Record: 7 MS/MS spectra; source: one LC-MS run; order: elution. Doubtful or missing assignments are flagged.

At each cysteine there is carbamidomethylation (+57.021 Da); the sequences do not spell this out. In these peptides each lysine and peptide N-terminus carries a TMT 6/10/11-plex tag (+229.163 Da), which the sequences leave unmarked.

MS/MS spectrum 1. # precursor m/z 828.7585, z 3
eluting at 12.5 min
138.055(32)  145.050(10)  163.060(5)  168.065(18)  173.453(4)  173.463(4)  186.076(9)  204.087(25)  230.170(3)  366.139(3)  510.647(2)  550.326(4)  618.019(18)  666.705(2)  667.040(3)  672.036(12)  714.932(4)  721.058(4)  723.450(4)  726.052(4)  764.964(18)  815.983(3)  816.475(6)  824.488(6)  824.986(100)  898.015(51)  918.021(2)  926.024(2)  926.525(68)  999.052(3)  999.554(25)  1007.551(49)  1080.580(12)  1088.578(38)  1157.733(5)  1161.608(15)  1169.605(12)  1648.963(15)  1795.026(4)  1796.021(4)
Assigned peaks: no assignments
Ranked matches: unidentified
Precursor neutral mass: 2483.254 Da

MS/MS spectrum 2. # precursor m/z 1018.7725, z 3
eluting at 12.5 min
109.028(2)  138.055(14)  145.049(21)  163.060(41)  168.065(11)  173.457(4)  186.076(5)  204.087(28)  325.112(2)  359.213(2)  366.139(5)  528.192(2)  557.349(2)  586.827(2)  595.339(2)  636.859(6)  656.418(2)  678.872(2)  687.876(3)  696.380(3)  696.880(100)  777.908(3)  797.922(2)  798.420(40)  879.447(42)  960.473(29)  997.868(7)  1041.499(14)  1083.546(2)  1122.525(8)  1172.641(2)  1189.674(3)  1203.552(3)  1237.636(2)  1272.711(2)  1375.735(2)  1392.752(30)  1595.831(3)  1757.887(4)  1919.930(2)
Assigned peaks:
- 359.21: b1
- 557.35: b3
- 656.42: b4
- 138.06: ox HexNAc fragment
- 168.07: ox HexNAc-2H2O
- 186.08: ox HexNAc-H2O
- 204.09: ox HexNAc
- 366.14: ox HexHexNAc
- 528.19: ox Hex2HexNAc
- 595.34: Y0++
- 696.88: Y1++
- 798.42: Y2++
- 879.45: Y3++
- 960.47: Y4++
- 1041.50: Y5++
- 1189.67: Y0
- 1392.75: Y1
- 1595.83: Y2
- 1757.89: Y3
- 1919.93: Y4
Ranked matches:
1) EVVVN[Glycan:HexNAc2Hex9]ASSR [highly likely, 90%]
Calculated mass: 3053.3007 Da
Organism: Homo sapiens
Precursor neutral mass: 3053.296 Da

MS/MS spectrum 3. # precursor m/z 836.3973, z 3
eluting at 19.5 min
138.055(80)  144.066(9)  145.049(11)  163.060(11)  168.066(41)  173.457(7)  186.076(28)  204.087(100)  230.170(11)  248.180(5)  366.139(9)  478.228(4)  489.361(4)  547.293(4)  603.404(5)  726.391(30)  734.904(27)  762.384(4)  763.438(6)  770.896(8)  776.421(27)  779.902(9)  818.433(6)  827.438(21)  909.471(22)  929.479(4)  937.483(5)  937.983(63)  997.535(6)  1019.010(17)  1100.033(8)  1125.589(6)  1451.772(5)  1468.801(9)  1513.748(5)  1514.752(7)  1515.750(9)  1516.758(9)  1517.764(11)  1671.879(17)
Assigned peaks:
- 489.36: y2
- 603.40: y3
- 763.44: y4
- 997.54: y6
- 1125.59: y7
- 138.06: ox HexNAc fragment
- 144.07: ox HexNAc fragment
- 168.07: ox HexNAc-2H2O
- 186.08: ox HexNAc-H2O
- 204.09: ox HexNAc
- 366.14: ox HexHexNAc
- 734.90: Y0++
- 909.47: Y1+Fuc++
- 937.98: Y2++
- 1019.01: Y3++
- 1100.03: Y4++
- 1468.80: Y0
- 1671.88: Y1
- 230.17: cleaved tag
Ranked matches:
1) N[Glycan:HexNAc2Hex3Fuc1]QSFCNKI [highly likely, 90%]
Calculated mass: 2506.1661 Da
Organism: Homo sapiens
Precursor neutral mass: 2506.170 Da

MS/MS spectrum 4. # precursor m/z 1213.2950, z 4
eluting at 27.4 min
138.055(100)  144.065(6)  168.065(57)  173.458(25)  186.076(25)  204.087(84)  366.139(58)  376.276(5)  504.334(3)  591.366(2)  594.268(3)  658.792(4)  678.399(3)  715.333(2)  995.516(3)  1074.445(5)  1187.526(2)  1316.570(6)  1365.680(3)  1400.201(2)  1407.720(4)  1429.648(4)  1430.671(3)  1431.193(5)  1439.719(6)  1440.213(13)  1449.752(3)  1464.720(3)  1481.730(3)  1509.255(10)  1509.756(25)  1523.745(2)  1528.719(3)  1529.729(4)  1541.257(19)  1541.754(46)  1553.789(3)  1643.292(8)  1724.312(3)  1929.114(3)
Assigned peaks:
- 376.28: y1
- 504.33: y2
- 591.37: y3
- 678.40: y4
- 1074.45: b7
- 1187.53: b8
- 1316.57: b9
- 1429.65: b10
- 1528.72: b11
- 1464.72: b11-CH4SO
- 138.06: ox HexNAc fragment
- 144.07: ox HexNAc fragment
- 168.07: ox HexNAc-2H2O
- 186.08: ox HexNAc-H2O
- 204.09: ox HexNAc
- 366.14: ox HexHexNAc
- 1439.72: Y0++
- 1541.26: Y1++
- 1440.21: Y0++ isotope
- 1529.73: b11 isotope
- 1541.75: Y1++ isotope
Ranked matches:
1) M[Oxidation]CASYSELELVTSAEGLN[Glycan:HexNAc5Hex5Fuc1]SSQK [highly likely, 90%]
Calculated mass: 4849.1331 Da
Organism: Homo sapiens
Precursor neutral mass: 4849.151 Da

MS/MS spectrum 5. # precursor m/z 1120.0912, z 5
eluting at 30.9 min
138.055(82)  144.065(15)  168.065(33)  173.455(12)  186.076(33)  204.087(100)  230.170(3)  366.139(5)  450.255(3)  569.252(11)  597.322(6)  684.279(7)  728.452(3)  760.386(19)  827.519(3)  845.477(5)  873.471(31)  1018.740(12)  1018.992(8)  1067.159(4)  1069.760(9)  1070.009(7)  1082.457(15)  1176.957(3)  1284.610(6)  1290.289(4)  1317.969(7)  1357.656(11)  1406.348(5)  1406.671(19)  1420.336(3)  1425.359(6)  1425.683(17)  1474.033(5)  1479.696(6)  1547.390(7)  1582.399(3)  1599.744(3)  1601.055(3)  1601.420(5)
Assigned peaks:
- 569.25: y4
- 684.28: y5
- 1082.46: y9
- 450.26: b2
- 597.32: b3
- 760.39: b4
- 873.47: b5
- 845.48: a5
- 138.06: ox HexNAc fragment
- 144.07: ox HexNAc fragment
- 168.07: ox HexNAc-2H2O
- 186.08: ox HexNAc-H2O
- 204.09: ox HexNAc
- 366.14: ox HexHexNAc
- 1357.66: Y1+++
- 1406.35: Y1+Fuc+++
- 1425.36: Y2+++
- 1474.03: Y2+Fuc+++
- 230.17: cleaved tag
- 1406.67: Y1+Fuc+++ isotope
- 1425.68: Y2+++ isotope
Ranked matches:
1) GYFYIPPLATHTICDRNHTWLPVSDDACYR carrying about 1728 Da of N-glycan of unsettled composition, taking the precursor as the M+1 isotope peak [highly likely, 90%]
Precursor neutral mass: 5595.420 Da

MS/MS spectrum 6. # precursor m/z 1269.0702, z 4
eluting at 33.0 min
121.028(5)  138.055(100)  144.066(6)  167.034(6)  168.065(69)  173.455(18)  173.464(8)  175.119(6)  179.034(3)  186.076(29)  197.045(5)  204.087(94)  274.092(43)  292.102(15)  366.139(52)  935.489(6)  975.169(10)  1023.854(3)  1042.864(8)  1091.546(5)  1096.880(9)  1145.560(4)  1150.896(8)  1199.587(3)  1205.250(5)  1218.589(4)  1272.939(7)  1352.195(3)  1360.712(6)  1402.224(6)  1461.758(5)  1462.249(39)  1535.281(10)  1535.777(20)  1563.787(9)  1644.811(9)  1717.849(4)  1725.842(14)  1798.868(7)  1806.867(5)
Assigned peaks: no assignments
Ranked matches: not identified
Precursor neutral mass: 5072.252 Da

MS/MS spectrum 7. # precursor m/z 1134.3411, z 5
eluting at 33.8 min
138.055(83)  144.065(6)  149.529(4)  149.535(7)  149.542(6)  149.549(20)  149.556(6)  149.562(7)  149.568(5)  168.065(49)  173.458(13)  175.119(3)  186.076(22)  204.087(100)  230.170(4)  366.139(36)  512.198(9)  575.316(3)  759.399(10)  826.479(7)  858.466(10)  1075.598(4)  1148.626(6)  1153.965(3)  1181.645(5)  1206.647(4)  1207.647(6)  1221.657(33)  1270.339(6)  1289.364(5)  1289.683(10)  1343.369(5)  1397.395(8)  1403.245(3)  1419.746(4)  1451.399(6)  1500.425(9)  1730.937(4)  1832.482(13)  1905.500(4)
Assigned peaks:
- 175.12: y1
- 826.48: y8
- 575.32: y11++
- 1206.65: y12
- 759.40: b5
- 858.47: b6
- 1289.68: y13-H2O
- 138.06: ox HexNAc fragment
- 144.07: ox HexNAc fragment
- 168.07: ox HexNAc-2H2O
- 186.08: ox HexNAc-H2O
- 204.09: ox HexNAc
- 366.14: ox HexHexNAc
- 512.20: ox HexHexNAcFuc
- 1153.97: Y0+++
- 1221.66: Y1+++
- 1270.34: Y1+Fuc+++
- 1343.37: Y3+++
- 1397.40: Y4+++
- 1451.40: Y5+++
- 230.17: cleaved tag
- 1207.65: y12 isotope
Ranked matches:
1) TAGWNVPIGTLRPFLNWTGPPEPIEAAVAR plus an N-glycan near 2206 Da; its composition is open, taking the precursor as the M+2 isotope peak [highly likely, 90%]
Precursor neutral mass: 5666.669 Da

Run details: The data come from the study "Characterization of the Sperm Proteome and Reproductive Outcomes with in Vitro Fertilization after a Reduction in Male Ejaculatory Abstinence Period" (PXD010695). The biological material was derived from Homo sapiens. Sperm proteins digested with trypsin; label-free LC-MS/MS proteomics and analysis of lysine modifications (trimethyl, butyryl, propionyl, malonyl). The sample: material: sperm from semen; clinical group: normal. The digest was prepared with trypsin. These are HCD spectra acquired on Orbitrap Fusion.